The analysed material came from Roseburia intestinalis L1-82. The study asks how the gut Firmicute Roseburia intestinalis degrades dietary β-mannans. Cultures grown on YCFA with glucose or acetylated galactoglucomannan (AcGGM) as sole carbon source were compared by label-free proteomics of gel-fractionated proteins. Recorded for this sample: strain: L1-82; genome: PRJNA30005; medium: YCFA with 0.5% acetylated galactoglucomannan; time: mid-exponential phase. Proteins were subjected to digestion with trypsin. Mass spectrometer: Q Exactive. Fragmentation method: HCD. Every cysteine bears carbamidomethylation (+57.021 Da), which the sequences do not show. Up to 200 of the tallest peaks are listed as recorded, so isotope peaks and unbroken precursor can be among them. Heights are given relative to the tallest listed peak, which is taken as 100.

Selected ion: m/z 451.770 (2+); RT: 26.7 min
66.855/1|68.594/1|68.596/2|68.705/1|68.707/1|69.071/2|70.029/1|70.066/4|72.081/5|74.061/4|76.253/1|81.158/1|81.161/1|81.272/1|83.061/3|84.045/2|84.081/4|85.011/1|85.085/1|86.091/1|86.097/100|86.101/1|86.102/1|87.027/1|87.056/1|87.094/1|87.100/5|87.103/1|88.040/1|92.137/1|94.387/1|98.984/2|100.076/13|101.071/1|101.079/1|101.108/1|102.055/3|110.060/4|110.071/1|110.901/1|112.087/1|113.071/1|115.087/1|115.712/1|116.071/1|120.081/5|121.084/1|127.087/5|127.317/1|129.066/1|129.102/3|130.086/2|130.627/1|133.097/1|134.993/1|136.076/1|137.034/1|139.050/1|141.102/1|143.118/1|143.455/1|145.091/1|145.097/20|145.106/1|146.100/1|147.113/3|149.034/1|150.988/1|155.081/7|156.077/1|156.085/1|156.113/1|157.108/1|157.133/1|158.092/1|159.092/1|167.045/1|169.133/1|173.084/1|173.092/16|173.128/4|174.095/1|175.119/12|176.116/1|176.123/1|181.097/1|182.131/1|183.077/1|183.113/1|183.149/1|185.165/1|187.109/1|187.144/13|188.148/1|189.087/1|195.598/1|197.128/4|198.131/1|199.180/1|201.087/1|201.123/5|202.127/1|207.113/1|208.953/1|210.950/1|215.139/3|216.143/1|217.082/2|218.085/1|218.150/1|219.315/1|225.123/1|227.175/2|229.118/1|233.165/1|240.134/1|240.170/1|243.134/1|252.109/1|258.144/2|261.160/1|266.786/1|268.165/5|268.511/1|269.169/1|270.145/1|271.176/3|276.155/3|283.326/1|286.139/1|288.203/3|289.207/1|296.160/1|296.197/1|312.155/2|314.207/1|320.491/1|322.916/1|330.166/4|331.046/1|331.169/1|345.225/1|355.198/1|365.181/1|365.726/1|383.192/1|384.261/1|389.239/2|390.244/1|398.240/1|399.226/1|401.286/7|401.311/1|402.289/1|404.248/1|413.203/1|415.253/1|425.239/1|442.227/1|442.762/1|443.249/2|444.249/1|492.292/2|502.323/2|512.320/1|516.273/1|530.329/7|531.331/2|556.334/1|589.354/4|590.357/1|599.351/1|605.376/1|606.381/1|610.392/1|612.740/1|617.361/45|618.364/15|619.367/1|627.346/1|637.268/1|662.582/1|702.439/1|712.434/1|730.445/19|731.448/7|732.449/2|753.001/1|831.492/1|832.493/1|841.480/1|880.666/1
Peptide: ATISELIR (firm)
Mods: none
Matched intensity: 73%
Neutral mass: 901.525 Da
Residues whose order the peaks leave open: none
Annotation:
m/z 175.12: y(1)
m/z 288.20: y(2)
m/z 401.29: y(3)
m/z 530.33: y(4)
m/z 617.36: y(5)
m/z 730.45: y(6)
m/z 365.73: y(6)^2+
m/z 831.49: y(7)
m/z 173.09: b(2)
m/z 157.11: y(1)-H2O
m/z 158.09: y(1)-NH3
m/z 271.18: y(2)-NH3
m/z 384.26: y(3)-NH3
m/z 512.32: y(4)-H2O
m/z 599.35: y(5)-H2O
m/z 712.43: y(6)-H2O
m/z 155.08: b(2)-H2O
m/z 268.17: b(3)-H2O
m/z 355.20: b(4)-H2O
m/z 145.10: a(2)
m/z 442.76: prec-H2O^2+
m/z 173.13: IS-CO internal
m/z 183.11: IS-H2O internal
m/z 187.14: TI-CO internal
m/z 189.09: SE-CO internal
m/z 197.13: TI-H2O internal
m/z 199.18: LI-CO internal
m/z 201.12: IS internal
m/z 215.14: TI internal
m/z 217.08: SE internal
m/z 225.12: EL-H2O internal
m/z 227.18: LI internal
m/z 243.13: EL internal
m/z 312.16: ISE-H2O internal
m/z 330.17: ISE internal
m/z 443.25: ISEL internal
m/z 74.06: imm. T
m/z 84.05: imm. E-H2O
m/z 86.10: imm. L/I
m/z 102.06: imm. E
m/z 112.09: imm. R-NH3
m/z 146.10: a(2) iso1
m/z 156.09: b(2)-H2O iso1
m/z 174.10: b(2) iso1
m/z 176.12: y(1) iso1
m/z 188.15: TI-CO internal iso1
m/z 198.13: TI-H2O internal iso1
m/z 202.13: IS internal iso1
m/z 216.14: TI internal iso1
m/z 218.09: SE internal iso1
m/z 269.17: b(3)-H2O iso1
m/z 289.21: y(2) iso1
m/z 331.17: ISE internal iso1
m/z 402.29: y(3) iso1
m/z 444.25: ISEL internal iso1
m/z 531.33: y(4) iso1
m/z 618.36: y(5) iso1
m/z 619.37: y(5) iso2
m/z 731.45: y(6) iso1
m/z 732.45: y(6) iso2
m/z 832.49: y(7) iso1